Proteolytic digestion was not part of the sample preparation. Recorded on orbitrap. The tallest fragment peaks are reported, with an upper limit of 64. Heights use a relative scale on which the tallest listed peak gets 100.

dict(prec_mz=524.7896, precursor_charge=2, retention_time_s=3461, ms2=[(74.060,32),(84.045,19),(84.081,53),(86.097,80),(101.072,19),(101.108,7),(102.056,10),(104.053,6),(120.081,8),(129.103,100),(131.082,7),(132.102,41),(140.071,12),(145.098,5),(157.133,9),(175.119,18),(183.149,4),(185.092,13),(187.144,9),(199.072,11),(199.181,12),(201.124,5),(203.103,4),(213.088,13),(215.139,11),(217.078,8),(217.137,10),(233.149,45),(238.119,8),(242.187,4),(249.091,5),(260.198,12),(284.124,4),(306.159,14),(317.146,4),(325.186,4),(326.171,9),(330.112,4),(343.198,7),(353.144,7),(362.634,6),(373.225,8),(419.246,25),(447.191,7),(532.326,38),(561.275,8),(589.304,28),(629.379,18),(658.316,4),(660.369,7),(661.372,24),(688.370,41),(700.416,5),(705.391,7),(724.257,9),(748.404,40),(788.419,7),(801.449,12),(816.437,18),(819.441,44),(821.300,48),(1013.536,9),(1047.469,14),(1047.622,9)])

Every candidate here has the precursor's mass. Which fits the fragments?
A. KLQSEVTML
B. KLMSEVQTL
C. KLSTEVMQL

B

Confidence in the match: very high
Fragment annotation: 74.060 (immonium T), 84.045 (immonium E-H2O), 84.081 (immonium K-NH3), 86.097 (immonium L/I), 101.072 (immonium Q), 101.108 (a1), 102.056 (immonium E), 104.053 (immonium M), 132.102 (y1), 215.139 (y2-H2O), 233.149 (y2), 242.187 (b2), 343.198 (y3-H2O), 373.225 (b3), 447.191 (int MSEV), 589.304 (b5), 688.370 (b6), 816.437 (b7)